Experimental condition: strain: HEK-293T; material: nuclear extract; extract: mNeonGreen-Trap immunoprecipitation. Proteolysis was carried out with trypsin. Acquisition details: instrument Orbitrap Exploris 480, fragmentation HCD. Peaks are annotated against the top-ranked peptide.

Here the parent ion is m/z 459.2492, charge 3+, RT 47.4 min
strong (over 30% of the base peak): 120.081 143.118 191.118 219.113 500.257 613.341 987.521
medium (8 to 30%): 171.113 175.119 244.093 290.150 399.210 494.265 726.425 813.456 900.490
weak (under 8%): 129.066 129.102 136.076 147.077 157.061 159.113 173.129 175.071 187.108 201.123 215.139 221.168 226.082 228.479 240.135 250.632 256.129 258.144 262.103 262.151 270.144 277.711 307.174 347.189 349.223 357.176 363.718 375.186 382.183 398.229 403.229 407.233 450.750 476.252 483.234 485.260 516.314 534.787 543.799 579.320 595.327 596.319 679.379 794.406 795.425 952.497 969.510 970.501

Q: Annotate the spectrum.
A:
175.119	y1 +R
262.151	y2 +S
399.210	y3 +H
500.257	y4 +T
250.632	y4++
613.341	y5 +I
307.174	y5++
726.425	y6 +L
363.718	y6++
813.456	y7 +S
407.233	y7++
900.490	y8 +S
450.750	y8++
987.521	y9 +S
494.265	y9++
543.799	y10++ +V
579.320	y11++ +A
219.113	b2 +AF
290.150	b3 +A
476.252	b5 +VS
382.183	y3-NH3
483.234	y4-NH3
595.327	y5-H2O
596.319	y5-NH3
398.229	y7-H2O++
969.510	y9-H2O
970.501	y9-NH3
485.260	y9-H2O++
191.118	a2
143.118	AV-CO internal
147.077	SS-CO internal
157.061	SS-H2O internal
159.113	VS-CO internal
171.113	AV internal
173.129	SL-CO internal
175.071	SS internal
187.108	VS internal
201.123	SL internal
215.139	IT internal
240.135	AVS-H2O internal
244.093	SSS-H2O internal
258.144	AVS internal
262.103	SSS internal
375.186	SSSL internal
120.081	Imm-F

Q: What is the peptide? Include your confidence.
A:
* AFAVSSSLITHSR (very strong)

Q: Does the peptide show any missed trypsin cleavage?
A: It has none.

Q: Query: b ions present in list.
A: b2, b3 and b5.

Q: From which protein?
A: Myoneurin (MYNN, Q9NPC7), residues 451 to 463.

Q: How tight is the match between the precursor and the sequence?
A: The mass error is +0.2 ppm, as the calculated m/z is 459.2491.